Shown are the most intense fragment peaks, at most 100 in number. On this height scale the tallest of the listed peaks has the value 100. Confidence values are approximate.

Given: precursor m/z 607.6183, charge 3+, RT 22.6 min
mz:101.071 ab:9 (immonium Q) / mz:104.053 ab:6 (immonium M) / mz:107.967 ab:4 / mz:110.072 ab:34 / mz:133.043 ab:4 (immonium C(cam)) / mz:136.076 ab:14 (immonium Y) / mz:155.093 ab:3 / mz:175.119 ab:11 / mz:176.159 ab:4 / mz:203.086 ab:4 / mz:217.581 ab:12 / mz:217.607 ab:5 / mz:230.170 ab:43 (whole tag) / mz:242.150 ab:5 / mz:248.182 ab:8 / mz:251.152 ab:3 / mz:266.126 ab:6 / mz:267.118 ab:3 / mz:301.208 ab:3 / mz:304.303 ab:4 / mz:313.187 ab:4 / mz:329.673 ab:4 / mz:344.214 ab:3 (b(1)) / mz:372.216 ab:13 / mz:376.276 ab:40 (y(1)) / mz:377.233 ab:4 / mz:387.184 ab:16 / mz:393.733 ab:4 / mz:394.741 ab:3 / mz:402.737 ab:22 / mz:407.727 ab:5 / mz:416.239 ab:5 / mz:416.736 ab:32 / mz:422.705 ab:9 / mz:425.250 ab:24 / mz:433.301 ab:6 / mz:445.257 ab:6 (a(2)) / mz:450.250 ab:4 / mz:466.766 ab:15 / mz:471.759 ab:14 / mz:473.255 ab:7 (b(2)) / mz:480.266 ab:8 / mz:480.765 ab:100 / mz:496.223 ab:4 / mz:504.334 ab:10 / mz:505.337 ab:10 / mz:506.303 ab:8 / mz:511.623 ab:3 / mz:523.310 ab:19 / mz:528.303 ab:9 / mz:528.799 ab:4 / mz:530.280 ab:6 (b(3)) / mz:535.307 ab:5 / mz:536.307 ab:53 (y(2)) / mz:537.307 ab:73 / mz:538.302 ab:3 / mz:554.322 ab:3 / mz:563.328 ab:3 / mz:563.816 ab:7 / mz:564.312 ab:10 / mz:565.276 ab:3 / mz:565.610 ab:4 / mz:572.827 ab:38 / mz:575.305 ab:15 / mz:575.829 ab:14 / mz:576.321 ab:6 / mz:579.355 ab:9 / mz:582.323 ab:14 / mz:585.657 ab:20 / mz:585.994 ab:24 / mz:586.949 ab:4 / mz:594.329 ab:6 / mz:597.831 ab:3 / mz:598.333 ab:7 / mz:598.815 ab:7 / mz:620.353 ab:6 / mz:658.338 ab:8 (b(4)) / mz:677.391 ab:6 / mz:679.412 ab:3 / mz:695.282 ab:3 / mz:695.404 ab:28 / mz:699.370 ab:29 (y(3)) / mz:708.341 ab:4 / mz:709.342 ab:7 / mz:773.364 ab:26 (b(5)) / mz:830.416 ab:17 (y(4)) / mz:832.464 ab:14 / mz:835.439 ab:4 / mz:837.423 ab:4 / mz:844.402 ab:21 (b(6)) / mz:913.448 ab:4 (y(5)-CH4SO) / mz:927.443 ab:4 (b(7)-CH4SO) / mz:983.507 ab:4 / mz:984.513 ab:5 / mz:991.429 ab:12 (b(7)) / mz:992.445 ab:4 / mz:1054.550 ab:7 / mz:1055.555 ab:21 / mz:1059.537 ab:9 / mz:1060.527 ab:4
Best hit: (tmt)-NEGQDAM(ox)MYC(cam)K(tmt)
Match confidence: very high, 99%
Elemental formula: C69[13C]8H123N17[15N]2O25S3 | Calculated mass: 1819.8309 Da | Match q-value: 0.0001 | Protein: Neuroplastin (Nptn, P97546) | Residues the ladder does not order: none

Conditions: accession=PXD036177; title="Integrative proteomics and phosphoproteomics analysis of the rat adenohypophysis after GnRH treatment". Species: Rattus norvegicus. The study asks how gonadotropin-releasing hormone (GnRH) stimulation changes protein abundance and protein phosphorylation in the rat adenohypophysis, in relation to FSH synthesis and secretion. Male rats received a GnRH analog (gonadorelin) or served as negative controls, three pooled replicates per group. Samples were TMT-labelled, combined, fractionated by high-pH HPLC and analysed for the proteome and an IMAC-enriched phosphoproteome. Sample conditions: material: adenohypophysis; multiplexed conditions: negative control and GnRH (gonadorelin) treated. Enzymatic digestion was performed using trypsin. The instrument was Q Exactive HF, and the fragmentation method was HCD.